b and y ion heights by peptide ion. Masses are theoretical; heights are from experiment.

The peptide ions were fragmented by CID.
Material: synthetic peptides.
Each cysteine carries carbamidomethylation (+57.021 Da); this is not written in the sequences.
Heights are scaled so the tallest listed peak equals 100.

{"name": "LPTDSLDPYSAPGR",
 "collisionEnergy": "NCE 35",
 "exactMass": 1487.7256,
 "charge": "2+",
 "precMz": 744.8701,
 "ions": [[211.144, 1, "b2"], [312.192, 17, "b3"], [329.193, 49, "y3"], [374.193, 2, "y7^2"], [400.230, 26, "y4"], [427.219, 21, "b4"], [431.706, 1, "y8^2"], [487.262, 27, "y5"], [488.248, 3, "y9^2"], [514.251, 28, "b5"], [531.764, 9, "y10^2"], [627.335, 26, "b6"], [639.802, 5, "y12^2"], [650.326, 7, "y6"], [688.328, 100, "y13^2"], [747.378, 21, "y7"], [862.405, 94, "y8"], [975.489, 31, "y9"], [1002.478, 6, "b9"], [1062.521, 35, "y10"], [1089.510, 10, "b10"], [1160.547, 28, "b11"], [1177.548, 22, "y11"], [1278.596, 33, "y12"], [1375.649, 2, "y13"]]}

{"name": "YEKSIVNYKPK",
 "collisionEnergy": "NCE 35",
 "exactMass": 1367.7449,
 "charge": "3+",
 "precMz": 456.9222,
 "ions": [[147.113, 3, "y1"], [211.108, 2, "b3^2"], [244.166, 11, "y2"], [268.166, 4, "y4^2"], [293.113, 23, "b2"], [311.166, 2, "b5^2"], [325.187, 26, "y5^2"], [360.700, 13, "b6^2"], [372.261, 16, "y3"], [374.721, 26, "y6^2"], [417.721, 6, "b7^2"], [421.208, 7, "b3"], [431.263, 4, "y7^2"], [474.779, 9, "y8^2"], [499.253, 2, "b8^2"], [508.240, 4, "b4"], [535.324, 41, "y4"], [538.827, 73, "y9^2"], [563.301, 6, "b9^2"], [603.348, 70, "y10^2"], [611.827, 3, "b10^2"], [621.324, 60, "b5"], [649.367, 100, "y5"], [720.393, 18, "b6"], [748.435, 8, "y6"], [834.436, 6, "b7"], [948.551, 4, "y8"], [997.499, 2, "b8"]]}

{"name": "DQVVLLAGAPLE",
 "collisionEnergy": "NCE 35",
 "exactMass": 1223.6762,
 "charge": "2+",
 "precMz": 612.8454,
 "ions": [[244.093, 4, "b2"], [261.145, 4, "y2"], [343.161, 8, "b3"], [358.197, 26, "y3"], [429.234, 9, "y4"], [442.230, 15, "b4"], [486.256, 31, "y5"], [555.314, 30, "b5"], [557.293, 98, "y6"], [668.398, 100, "b6"], [670.377, 37, "y7"], [739.435, 42, "b7"], [783.461, 28, "y8"], [796.456, 11, "b8"], [867.493, 27, "b9"], [882.529, 5, "y9"], [964.546, 4, "b10"], [981.598, 4, "y10"], [1077.630, 14, "b11"]]}

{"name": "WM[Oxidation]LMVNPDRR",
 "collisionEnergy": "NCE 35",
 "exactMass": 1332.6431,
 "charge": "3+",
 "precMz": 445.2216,
 "ions": [[166.114, 11, "y2^2"], [175.119, 3, "y1"], [272.154, 4, "y4^2"], [329.175, 2, "y5^2"], [331.220, 8, "y2"], [334.122, 12, "b2"], [378.709, 11, "y6^2"], [500.771, 100, "y8^2"], [543.300, 9, "y4"], [574.289, 35, "y9^2"], [580.273, 1, "b9^2"], [791.358, 1, "b6"], [1003.438, 2, "b8"]]}

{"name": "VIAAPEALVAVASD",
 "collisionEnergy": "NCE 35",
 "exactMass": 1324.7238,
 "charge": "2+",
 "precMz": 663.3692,
 "ions": [[213.160, 3, "b2"], [221.077, 7, "y2"], [284.197, 5, "b3"], [292.114, 21, "y3"], [355.234, 9, "b4"], [391.182, 7, "y4"], [462.219, 40, "y5"], [561.288, 100, "y6"], [581.329, 10, "b6"], [652.366, 12, "b7"], [674.372, 7, "y7"], [745.409, 4, "y8"], [765.451, 95, "b8"], [864.519, 61, "b9"], [874.452, 1, "y9"], [935.556, 16, "b10"], [971.504, 20, "y10"], [1034.625, 51, "b11"], [1042.542, 4, "y11"], [1105.662, 20, "b12"], [1113.579, 4, "y12"], [1192.694, 1, "b13"]]}

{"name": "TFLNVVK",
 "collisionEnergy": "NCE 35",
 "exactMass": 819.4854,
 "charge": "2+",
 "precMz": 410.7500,
 "ions": [[147.113, 2, "y1"], [246.181, 2, "y2"], [249.123, 32, "b2"], [360.226, 3, "y6^2"], [362.207, 3, "b3"], [459.293, 8, "y4"], [572.377, 100, "y5"], [575.319, 1, "b5"], [674.387, 3, "b6"], [719.445, 4, "y6"]]}

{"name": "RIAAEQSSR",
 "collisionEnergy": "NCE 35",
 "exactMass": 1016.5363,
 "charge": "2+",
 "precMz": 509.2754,
 "ions": [[175.119, 22, "y1"], [262.151, 6, "y2"], [341.230, 11, "b3"], [349.183, 6, "y3"], [412.267, 44, "b4"], [422.220, 6, "b8^2"], [431.225, 28, "y8^2"], [477.242, 100, "y4"], [541.309, 89, "b5"], [606.284, 11, "y5"], [669.368, 44, "b6"], [677.321, 17, "y6"], [748.358, 61, "y7"], [756.400, 22, "b7"], [843.432, 44, "b8"], [861.442, 83, "y8"]]}

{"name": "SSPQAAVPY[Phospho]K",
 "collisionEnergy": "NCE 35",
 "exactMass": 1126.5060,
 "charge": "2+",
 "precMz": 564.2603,
 "ions": [[400.183, 1, "b4"], [471.220, 4, "b5"], [477.228, 100, "y8^2"], [487.195, 33, "y3"], [542.257, 6, "b6"], [586.264, 9, "y4"], [641.325, 15, "b7"], [657.301, 8, "y5"], [728.338, 5, "y6"], [953.449, 2, "y8"]]}

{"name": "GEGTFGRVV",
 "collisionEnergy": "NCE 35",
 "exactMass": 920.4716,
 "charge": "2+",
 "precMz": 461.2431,
 "ions": [[187.071, 24, "b2"], [217.155, 8, "y2"], [244.093, 7, "b3"], [289.176, 4, "y5^2"], [339.700, 2, "y6^2"], [345.140, 44, "b4"], [368.211, 20, "y7^2"], [373.256, 5, "y3"], [402.704, 44, "b8^2"], [430.277, 80, "y4"], [432.732, 2, "y8^2"], [492.209, 22, "b5"], [577.346, 100, "y5"], [678.393, 10, "y6"], [705.331, 15, "b7"], [735.415, 65, "y7"], [804.400, 29, "b8"]]}

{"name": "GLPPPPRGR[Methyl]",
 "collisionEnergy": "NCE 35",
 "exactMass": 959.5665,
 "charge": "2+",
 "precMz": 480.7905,
 "ions": [[189.135, 1, "y1"], [298.685, 4, "y5^2"], [347.211, 5, "y6^2"], [358.216, 1, "b7^2"], [386.727, 8, "b8^2"], [395.738, 100, "y7^2"], [452.280, 2, "y8^2"], [462.271, 4, "b5"], [596.363, 4, "y5"], [693.415, 8, "y6"], [790.468, 2, "y7"]]}

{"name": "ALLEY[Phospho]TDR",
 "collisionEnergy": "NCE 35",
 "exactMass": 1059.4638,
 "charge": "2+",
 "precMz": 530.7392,
 "ions": [[175.119, 2, "y1"], [185.128, 10, "b2"], [290.146, 2, "y2"], [298.213, 8, "b3"], [391.194, 5, "y3"], [427.255, 6, "b4"], [438.679, 100, "y6^2"], [495.221, 6, "y7^2"], [634.223, 17, "y4"], [670.285, 3, "b5"], [763.266, 33, "y5"], [771.332, 1, "b6"], [876.350, 32, "y6"], [886.359, 2, "b7"]]}

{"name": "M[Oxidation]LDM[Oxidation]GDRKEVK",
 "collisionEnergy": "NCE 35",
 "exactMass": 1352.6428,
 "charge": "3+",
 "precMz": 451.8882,
 "ions": [[246.181, 10, "y2"], [261.127, 14, "b2"], [330.214, 10, "y5^2"], [376.154, 7, "b3"], [416.238, 76, "y7^2"], [489.755, 21, "y8^2"], [490.220, 10, "b8^2"], [523.189, 7, "b4"], [547.269, 100, "y9^2"], [554.742, 21, "b9^2"], [603.811, 34, "y10^2"]]}

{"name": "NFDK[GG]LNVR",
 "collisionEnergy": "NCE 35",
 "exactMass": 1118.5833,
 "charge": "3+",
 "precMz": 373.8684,
 "ions": [[175.119, 14, "y1"], [194.619, 5, "y3^2"], [251.161, 7, "y4^2"], [262.119, 23, "b2"], [274.187, 29, "y2"], [310.145, 14, "b4^2"], [366.687, 26, "b5^2"], [377.146, 1, "b3"], [388.230, 100, "y3"], [423.709, 5, "b6^2"], [429.743, 99, "y6^2"], [473.243, 2, "b7^2"], [501.314, 27, "y4"], [503.277, 46, "y7^2"], [619.283, 3, "b4"], [732.367, 2, "b5"]]}

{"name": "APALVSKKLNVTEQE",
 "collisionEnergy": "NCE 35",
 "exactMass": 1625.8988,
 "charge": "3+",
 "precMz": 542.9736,
 "ions": [[169.097, 2, "b2"], [240.134, 4, "b3"], [276.119, 4, "y2"], [353.218, 5, "b4"], [398.258, 2, "b8^2"], [452.287, 7, "b5"], [454.800, 2, "b9^2"], [480.753, 2, "y8^2"], [506.209, 5, "y4"], [511.821, 4, "b10^2"], [561.356, 12, "b11^2"], [588.317, 2, "y10^2"], [611.880, 11, "b12^2"], [637.851, 7, "y11^2"], [667.414, 5, "b7"], [676.401, 36, "b13^2"], [694.393, 5, "y12^2"], [729.912, 25, "y13^2"], [740.430, 100, "b14^2"], [778.438, 4, "y14^2"]]}